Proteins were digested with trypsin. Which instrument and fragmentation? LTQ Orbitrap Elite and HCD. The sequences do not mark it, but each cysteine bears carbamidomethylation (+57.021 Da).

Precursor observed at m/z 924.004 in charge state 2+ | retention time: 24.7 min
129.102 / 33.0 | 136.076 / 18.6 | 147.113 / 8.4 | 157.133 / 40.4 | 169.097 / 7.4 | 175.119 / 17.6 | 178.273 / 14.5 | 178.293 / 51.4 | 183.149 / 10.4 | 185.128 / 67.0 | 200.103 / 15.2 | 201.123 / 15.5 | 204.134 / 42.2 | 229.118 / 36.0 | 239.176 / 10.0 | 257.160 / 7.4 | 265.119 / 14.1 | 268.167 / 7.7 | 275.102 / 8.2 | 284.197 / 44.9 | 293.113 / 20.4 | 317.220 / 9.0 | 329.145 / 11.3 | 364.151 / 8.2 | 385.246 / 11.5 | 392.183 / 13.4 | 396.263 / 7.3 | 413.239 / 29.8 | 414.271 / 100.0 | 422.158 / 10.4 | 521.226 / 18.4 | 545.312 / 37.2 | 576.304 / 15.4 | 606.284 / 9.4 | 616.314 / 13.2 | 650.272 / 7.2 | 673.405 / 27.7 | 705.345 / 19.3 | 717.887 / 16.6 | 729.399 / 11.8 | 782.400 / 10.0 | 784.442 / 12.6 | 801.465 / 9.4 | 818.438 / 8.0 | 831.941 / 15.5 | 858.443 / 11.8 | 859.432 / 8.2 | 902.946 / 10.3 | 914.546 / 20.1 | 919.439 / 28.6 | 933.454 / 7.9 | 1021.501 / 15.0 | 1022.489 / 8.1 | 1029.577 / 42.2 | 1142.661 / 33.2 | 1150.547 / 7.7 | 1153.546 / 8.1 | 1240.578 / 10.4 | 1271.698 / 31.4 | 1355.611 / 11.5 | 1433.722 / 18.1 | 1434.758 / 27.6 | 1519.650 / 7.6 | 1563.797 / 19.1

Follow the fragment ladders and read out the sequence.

Precursor m/z = 924.004, charge = 2+, neutral mass = 1845.993 Da.

y ladder, read from the C-terminal end, beginning with water plus a proton (19.018):
y1 147.113: +128.095 = K
y2 204.134: +57.021 = G
y3 317.220: +113.086 = L/I
y4 414.271: +97.051 = P
y5 545.312: +131.041 = M
y6 673.405: +128.093 = K
y7 801.465: +128.060 = Q
y8 914.546: +113.081 = L/I
y9 1029.577: +115.031 = D
y10 1142.661: +113.084 = L/I
y11 1271.698: +129.037 = E
y12 1434.758: +163.060 = Y
y13 1563.797: +129.039 = E
Interval from the last y ion to the full peptide (MH+): 283.20 = a gap, left open

b series | from N-terminus | start H+ (1.007):
b2 185.128: +184.121 = tentatively A + L/I, order unknown
b3 284.197: +99.069 = V
b4 413.239: +129.042 = E
b5 576.304: +163.065 = Y
b6 705.345: +129.041 = E
b7 818.438: +113.093 = L/I
b8 933.454: +115.016 = D
b(n) 1433.722: +500.268 = a gap, left open

That gives {184.121}VEYELDLQKMPLGK; these steps do not settle the rest. Leu and Ile weigh the same, so both are written L.

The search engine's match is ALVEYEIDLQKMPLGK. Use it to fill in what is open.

AL accounts for the 184.121 gap (calc. 184.121).
Calculated mass 1845.991 Da; observed 1845.993 Da.

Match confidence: 99%
Peak assignments: 129.10 y1-H2O, 136.08 Imm-Y, 147.11 y1, 157.13 a2, 185.13 b2, 201.12 VE-CO internal, 204.13 y2, 229.12 VE internal, 257.16 QK internal, 265.12 EY-CO internal, 268.17 PLG internal, 275.10 EY-H2O internal, 284.20 b3, 293.11 EY internal, 317.22 y3, 385.25 a4, 392.18 VEY internal, 396.26 y4-H2O, 413.24 b4, 414.27 y4, 422.16 EYE internal, 521.23 VEYE internal, 545.31 y5, 576.30 b5, 673.41 y6, 705.35 b6, 717.89 y12(2+), 782.40 y13(2+), 784.44 y7-NH3, 801.47 y7, 818.44 b7, 831.94 y14(2+), 914.55 y8, 933.45 b8, 1029.58 y9, 1142.66 y10, 1271.70 y11, 1433.72 b12, 1434.76 y12, 1563.80 y13